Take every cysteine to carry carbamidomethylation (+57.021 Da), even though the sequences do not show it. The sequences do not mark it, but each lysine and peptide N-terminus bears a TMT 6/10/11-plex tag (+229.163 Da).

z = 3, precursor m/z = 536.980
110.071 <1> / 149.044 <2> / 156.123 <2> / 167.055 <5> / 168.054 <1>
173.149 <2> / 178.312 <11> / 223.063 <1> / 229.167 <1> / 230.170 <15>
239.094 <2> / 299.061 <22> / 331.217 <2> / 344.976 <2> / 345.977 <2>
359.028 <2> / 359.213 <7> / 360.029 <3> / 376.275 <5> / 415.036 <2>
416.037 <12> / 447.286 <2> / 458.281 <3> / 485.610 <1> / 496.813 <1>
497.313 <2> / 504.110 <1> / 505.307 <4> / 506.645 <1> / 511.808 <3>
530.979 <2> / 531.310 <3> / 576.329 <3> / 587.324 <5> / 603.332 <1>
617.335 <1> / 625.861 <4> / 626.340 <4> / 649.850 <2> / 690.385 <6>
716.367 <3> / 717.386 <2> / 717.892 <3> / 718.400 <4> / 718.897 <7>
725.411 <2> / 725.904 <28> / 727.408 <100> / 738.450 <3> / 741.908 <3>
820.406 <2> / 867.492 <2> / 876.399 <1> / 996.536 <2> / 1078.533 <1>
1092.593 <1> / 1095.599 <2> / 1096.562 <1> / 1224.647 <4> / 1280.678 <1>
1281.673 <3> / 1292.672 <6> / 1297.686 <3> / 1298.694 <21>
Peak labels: 376.275 is y1 | 447.286 is y3++ | 511.808 is y4++ | 576.329 is y5++ | 625.861 is y6++ | 359.213 is b1 | 458.281 is b2 | 587.324 is b3 | 716.367 is b4 | 876.399 is b5 | 617.335 is b6++ | 331.217 is a1 | 530.979 is parent-H2O+++ | 230.170 is whole tag | 531.310 is parent-H2O+++ M+1
Best match: EVEECKK (probable, 90%)
Elemental formula: C61[13C]12H124N13[15N]3O21S; Explained intensity: 16%; Residues the ladder does not order: none

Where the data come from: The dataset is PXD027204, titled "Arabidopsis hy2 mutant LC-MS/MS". Organism of origin: Arabidopsis thaliana. Recorded for this sample: strain: Col-4; material: seedlings; genotype: wild type; medium: half-strength Murashige and Skoog, 1% sucrose, agar; fraction: 5. Digestion was done with trypsin. The fragmentation method was HCD, and the measurements were made on Orbitrap Fusion Lumos.